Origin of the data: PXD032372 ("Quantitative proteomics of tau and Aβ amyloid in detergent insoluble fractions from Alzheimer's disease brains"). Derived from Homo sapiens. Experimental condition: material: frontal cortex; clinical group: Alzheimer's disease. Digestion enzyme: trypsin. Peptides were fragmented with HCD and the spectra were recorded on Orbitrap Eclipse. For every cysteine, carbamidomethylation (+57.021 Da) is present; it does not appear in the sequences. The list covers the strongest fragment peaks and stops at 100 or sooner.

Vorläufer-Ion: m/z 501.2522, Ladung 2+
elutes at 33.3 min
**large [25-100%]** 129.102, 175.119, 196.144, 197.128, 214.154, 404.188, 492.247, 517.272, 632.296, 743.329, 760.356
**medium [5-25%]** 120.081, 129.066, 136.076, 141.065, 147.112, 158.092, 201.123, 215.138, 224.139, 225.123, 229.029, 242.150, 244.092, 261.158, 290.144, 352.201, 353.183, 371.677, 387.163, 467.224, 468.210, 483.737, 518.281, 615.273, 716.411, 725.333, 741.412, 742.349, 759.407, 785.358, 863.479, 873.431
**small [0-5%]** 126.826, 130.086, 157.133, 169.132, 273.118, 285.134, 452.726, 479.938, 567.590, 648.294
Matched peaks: 175.119 [y(1) +R], 290.144 [y(2) +D], 404.188 [y(3) +N], 517.272 [y(4) +L], 632.296 [y(5) +D], 760.356 [y(6) +Q], 873.431 [y(7) +L], 242.150 [b(2) +QL], 158.092 [y(1)-NH3], 273.118 [y(2)-NH3], 387.163 [y(3)-NH3], 615.273 [y(5)-NH3], 742.349 [y(6)-H2O], 743.329 [y(6)-NH3], 371.677 [y(6)-H2O++], 224.139 [b(2)-H2O], 225.123 [b(2)-NH3], 352.201 [b(3)-H2O], 353.183 [b(3)-NH3], 467.224 [b(4)-H2O], 468.210 [b(4)-NH3], 214.154 [a(2)], 492.247 [precursor-H2O++], 244.092 [QD internal]
Interpretation: QLQDLNDR, probability 99%
Theoretical neutral mass: 1000.4938 Da
Bond coverage: 7 of 7
Source protein: Neurofilament light polypeptide (NEFL, P07196)
Location: 93-100
Neutral mass: 1000.490 Da
Order taken from the database: none